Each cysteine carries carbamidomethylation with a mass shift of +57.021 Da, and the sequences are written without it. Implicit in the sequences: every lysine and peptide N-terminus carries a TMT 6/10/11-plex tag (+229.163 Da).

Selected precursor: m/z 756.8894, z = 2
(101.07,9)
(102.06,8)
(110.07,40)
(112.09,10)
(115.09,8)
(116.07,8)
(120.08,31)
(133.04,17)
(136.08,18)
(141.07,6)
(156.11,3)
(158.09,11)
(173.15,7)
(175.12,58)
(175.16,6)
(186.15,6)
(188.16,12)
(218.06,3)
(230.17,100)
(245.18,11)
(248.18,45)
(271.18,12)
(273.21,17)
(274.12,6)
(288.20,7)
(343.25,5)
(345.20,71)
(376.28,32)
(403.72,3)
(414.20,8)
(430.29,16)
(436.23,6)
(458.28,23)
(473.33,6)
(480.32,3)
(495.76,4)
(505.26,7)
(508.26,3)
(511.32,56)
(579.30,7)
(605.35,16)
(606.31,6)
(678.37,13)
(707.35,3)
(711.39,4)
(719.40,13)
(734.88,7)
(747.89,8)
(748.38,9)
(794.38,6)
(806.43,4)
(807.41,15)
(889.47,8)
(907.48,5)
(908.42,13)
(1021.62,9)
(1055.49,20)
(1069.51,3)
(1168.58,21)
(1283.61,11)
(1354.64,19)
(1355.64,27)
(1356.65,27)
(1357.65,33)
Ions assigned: 175.12 [y1] | 288.20 [y2] | 505.26 [y4] | 606.31 [y5] | 707.35 [y6] | 794.38 [y7] | 1055.49 [y9] | 1168.58 [y10] | 345.20 [b1] | 458.28 [b2] | 605.35 [b3] | 719.40 [b4] | 806.43 [b5] | 907.48 [b6] | 158.09 [y1-NH3] | 271.18 [y2-NH3] | 889.47 [b6-H2O] | 430.29 [a2] | 747.89 [p-H2O++] | 748.38 [p-NH3++] | 112.09 [Imm-R-NH3] | 120.08 [Imm-F] | 133.04 [Imm-C(cam)] | 230.17 [cleaved tag]
Proposed sequence: DIFNSTTGCLR, probability 0.99
Modified residues: only the fixed ones; Formula: C61[13C]4H106N17[15N]O21S; Theoretical neutral mass: 1511.7605 Da; Matched intensity: 48%; Bonds covered: 9 of 10; Protein: Plakophilin 3 (PKP3, I3J668); Taxon: Oreochromis niloticus; Stretches of unproven order: G8-C9

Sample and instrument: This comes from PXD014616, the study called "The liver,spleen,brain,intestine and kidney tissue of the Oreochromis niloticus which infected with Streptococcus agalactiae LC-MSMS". The specimen is from Oreochromis niloticus niloticus. Conditions of this sample: fraction: 5. Proteins were proteolysed with trypsin. The instrument in this experiment was Q Exactive; ions were fragmented by HCD.